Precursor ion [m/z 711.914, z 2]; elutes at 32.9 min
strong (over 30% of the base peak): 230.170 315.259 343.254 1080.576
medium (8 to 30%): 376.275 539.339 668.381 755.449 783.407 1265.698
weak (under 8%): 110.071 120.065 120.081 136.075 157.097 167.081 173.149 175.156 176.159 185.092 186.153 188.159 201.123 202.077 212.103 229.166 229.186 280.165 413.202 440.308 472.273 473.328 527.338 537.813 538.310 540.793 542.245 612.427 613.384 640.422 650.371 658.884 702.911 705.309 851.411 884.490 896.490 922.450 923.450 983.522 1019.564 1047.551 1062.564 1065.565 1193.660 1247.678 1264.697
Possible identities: {"(tmt)-IPSIDEYK(tmt)": "almost certain, 99%"}
Modifications: a TMT 6/10/11-plex tag on the N-terminus and a TMT 6/10/11-plex tag on K8
Elemental formula: C60[13C]8H109N11[15N]2O19
Theoretical neutral mass: 1421.8172 Da
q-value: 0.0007
Precursor neutral mass: 1421.813 Da
Peak labels: {"136.075": "Imm-Y", "157.097": "int PS-CO", "167.081": "int PS-H2O", "185.092": "int PS", "201.123": "int SI", "230.170": "intact tag", "315.259": "a1", "343.254": "b1", "376.275": "y1", "413.202": "int PSID", "440.308": "b2", "527.338": "b3", "539.339": "y2", "540.793": "y7++", "542.245": "int PSIDE", "612.427": "a4", "640.422": "b4", "650.371": "y3-H2O", "668.381": "y3", "702.911": "parent-H2O++", "705.309": "int PSIDEY", "755.449": "b5", "783.407": "y4", "884.490": "b6", "896.490": "y5", "983.522": "y6", "1019.564": "a7", "1047.551": "b7", "1062.564": "y7-H2O", "1080.576": "y7"}

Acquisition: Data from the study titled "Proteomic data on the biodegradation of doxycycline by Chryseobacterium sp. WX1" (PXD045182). Derived from Chryseobacterium sp. P567. The sample: strain: WX1; material: cells; time: 24 h; medium: doxycycline degradation medium. The digestion used trypsin. Instrument: Orbitrap Exploris 480 (fragmentation by HCD).